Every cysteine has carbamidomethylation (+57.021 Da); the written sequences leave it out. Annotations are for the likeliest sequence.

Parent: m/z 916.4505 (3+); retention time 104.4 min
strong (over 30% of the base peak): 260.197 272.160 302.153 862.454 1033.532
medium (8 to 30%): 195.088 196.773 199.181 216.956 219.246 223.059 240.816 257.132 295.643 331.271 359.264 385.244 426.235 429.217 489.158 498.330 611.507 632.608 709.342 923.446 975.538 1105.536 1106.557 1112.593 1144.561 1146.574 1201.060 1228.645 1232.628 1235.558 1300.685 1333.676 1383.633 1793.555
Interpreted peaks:
ion	m/z
y2+	260.197
y3+	359.264
y8+	862.454
y9+	975.538
y10+	1112.593
b3+	302.153
b7+	709.342
b9+	923.446
b11-H2O+	1105.536
b23-H2O++	1235.558
Match: VAMVGHNVDLSYAYDHLGEETSVLK (confidence 90%)
Formula: C121H187N31O40S
Theoretical neutral mass: 2746.3272 Da
Explained intensity: 31%
Order not shown by the fragments: V1-M3, V4-N7, V8-D9, L10-D15, G18-S22, L24-K25

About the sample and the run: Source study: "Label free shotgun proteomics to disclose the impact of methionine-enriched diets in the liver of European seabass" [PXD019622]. The sample is from Dicentrarchus labrax. Sample conditions: material: liver; time: 85 days of feeding. Enzymatic digestion was performed using trypsin. The mass spectrometer was Q Exactive.